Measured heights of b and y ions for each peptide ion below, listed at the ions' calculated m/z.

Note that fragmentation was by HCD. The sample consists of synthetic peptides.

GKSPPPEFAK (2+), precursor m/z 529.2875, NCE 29
911.462;2 = b9
872.451;87 = y8
840.425;1 = b8
785.419;100 = y7
688.366;36 = y6
591.314;10 = y5
500.777;1 = y9++
436.729;11 = y8++
393.213;28 = y7++
370.208;5 = b4
365.218;3 = y3
273.156;28 = b3
186.124;77 = b2
147.113;3 = y1

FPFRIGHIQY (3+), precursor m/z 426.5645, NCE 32
1033.558;8 = y8
968.547;7 = b8
886.489;9 = y7
855.462;79 = b7
730.388;3 = y6
718.404;22 = b6
661.382;4 = b5
565.809;46 = y9++
548.298;8 = b4
517.283;10 = y8++
484.777;23 = b8++
428.235;78 = b7++
423.224;3 = y3
310.140;31 = y2
245.128;14 = b2
182.081;100 = y1

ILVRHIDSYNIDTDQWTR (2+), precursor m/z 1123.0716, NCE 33
1783.897;2 = b15
1763.798;13 = y14
1655.839;42 = b14
1626.740;7 = y13
1513.655;11 = y12
1439.764;46 = b12
1398.628;73 = y11
1324.737;6 = b11
1311.596;6 = y10
1211.653;5 = b10
1148.533;4 = y9
1097.610;4 = b9
1036.016;2 = b17++
1034.490;3 = y8
1009.988;4 = y16++
985.492;3 = b16++
960.453;4 = y15++
934.547;3 = b8
921.406;9 = y7
892.452;6 = b15++
882.403;9 = y14++
847.515;100 = b7
828.423;5 = b14++
806.379;59 = y6
732.488;7 = b6
720.386;2 = b12++
705.331;3 = y5
619.404;5 = b5
606.330;4 = b10++
590.305;85 = y4
482.345;21 = b4
462.246;4 = y3
326.244;2 = b3
276.167;5 = y2
227.175;9 = b2
175.119;16 = y1

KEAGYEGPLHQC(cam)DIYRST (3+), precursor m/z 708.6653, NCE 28
1179.521;17 = y9
1082.526;28 = b10
1042.462;47 = y8
998.447;56 = y17++
945.468;31 = b9
933.926;100 = y16++
914.404;54 = y7
898.407;35 = y15++
788.365;18 = y13++
754.373;32 = y6
723.843;49 = y12++
695.333;31 = y11++
678.309;16 = b6
639.346;20 = y5
590.264;52 = y9++
541.767;37 = b10++
526.262;13 = y4
329.182;13 = b3
258.145;13 = b2
120.066;56 = y1

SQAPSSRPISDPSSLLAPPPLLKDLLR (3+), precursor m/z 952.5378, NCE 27
1694.871;16 = b17
1623.834;4 = b16
1510.750;3 = b15
1397.666;2 = b14
1345.857;6 = y12
1232.772;16 = y11
1161.735;85 = y10
1126.549;12 = b11
1064.683;15 = y9
967.630;6 = y8
924.490;4 = b9
896.465;3 = b18++
865.532;4 = y16++
847.939;21 = b17++
812.420;21 = b16++
811.406;2 = b8
755.878;21 = b15++
699.336;12 = b14++
673.432;2 = y12++
655.820;4 = b13++
616.890;12 = y11++
612.304;1 = b12++
581.371;100 = y10++
532.845;11 = y9++
484.319;4 = y8++
401.287;3 = y3
287.135;6 = b3
216.098;6 = b2
175.119;3 = y1

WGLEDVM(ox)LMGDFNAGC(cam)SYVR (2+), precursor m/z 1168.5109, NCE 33
1376.572;27 = y12
1245.532;100 = y11
1073.483;60 = y9
926.415;24 = y8
812.372;33 = y7
741.335;47 = y6
601.262;20 = b5
486.235;14 = b4
357.192;11 = b3
244.108;32 = b2
175.119;41 = y1

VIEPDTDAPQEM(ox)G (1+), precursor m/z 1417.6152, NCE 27
1342.583;3 = b12
1318.547;1 = y12
1205.463;5 = y11
1195.548;5 = b11
1076.420;28 = y10
1066.505;3 = b10
938.447;1 = b9
864.340;2 = y8
841.394;11 = b8
770.357;2 = b7
763.293;1 = y7
655.330;1 = b6
648.266;16 = y6
577.229;100 = y5
554.282;1 = b5
480.176;1 = y4
439.255;1 = b4
352.117;4 = y3
342.202;1 = b3
223.075;1 = y2
213.160;1 = b2

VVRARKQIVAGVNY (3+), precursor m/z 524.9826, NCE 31
696.433;100 = b13++
639.412;82 = b12++
589.878;72 = b11++
582.383;1 = b5
561.367;7 = b10++
476.314;1 = b8++
426.282;1 = b4
419.772;1 = b7++
355.245;1 = b3
296.124;12 = y2
182.081;34 = y1

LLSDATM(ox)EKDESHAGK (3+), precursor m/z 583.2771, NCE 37
1000.469;46 = y9
871.427;28 = y8
761.328;74 = y14++
743.332;60 = y7
660.298;43 = y12++
628.305;59 = y6
625.284;31 = b11++
574.256;29 = y10++
499.262;28 = y5
412.230;27 = y4
275.171;100 = y3
227.175;70 = b2
204.134;68 = y2
147.113;40 = y1

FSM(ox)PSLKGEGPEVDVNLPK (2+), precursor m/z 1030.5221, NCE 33
1381.732;8 = y13
1253.637;26 = y12
1196.616;3 = y11
1067.573;16 = y10
1050.492;3 = b10
993.471;8 = b9
839.954;14 = y16++
784.456;3 = y7
745.845;3 = b14++
685.388;8 = y6
570.361;18 = y5
479.196;2 = b4
471.293;10 = y4
382.143;10 = b3
357.250;11 = y3
244.166;100 = y2
147.113;9 = y1

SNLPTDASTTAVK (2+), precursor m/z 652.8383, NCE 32
1103.594;3 = y11
990.510;55 = y10
988.458;1 = b10
893.457;12 = y9
792.410;9 = y8
699.331;1 = b7
677.383;7 = y7
628.294;1 = b6
606.346;5 = y6
552.301;5 = y11++
519.314;2 = y5
513.267;1 = b5
495.759;34 = y10++
447.232;1 = y9++
418.266;3 = y4
412.219;1 = b4
317.218;2 = y3
315.166;10 = b3
246.181;2 = y2
202.082;100 = b2
147.113;4 = y1

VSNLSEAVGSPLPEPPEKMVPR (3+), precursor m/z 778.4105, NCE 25
1179.619;23 = y10
1074.062;6 = y20++
1017.040;13 = y19++
960.498;78 = y18++
953.524;19 = y8
916.982;24 = y17++
852.461;47 = y16++
816.943;44 = y15++
800.415;12 = b8
767.408;100 = y14++
738.898;24 = y13++
701.346;15 = b7
695.382;40 = y12++
630.309;8 = b6
590.313;28 = y10++
477.265;28 = y8++
414.235;14 = b4
301.151;23 = b3
272.172;7 = y2
187.108;7 = b2
175.119;11 = y1

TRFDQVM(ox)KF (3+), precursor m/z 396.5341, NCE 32
648.310;44 = b5
520.251;100 = b4
441.217;45 = y3
405.224;14 = b3
294.181;57 = y2
258.156;39 = b2
166.086;75 = y1

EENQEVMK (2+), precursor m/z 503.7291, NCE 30
877.408;9 = y7
748.366;66 = y6
634.323;28 = y5
506.264;44 = y4
377.222;31 = y3
374.687;6 = y6++
278.153;83 = y2
259.092;11 = b2
147.113;100 = y1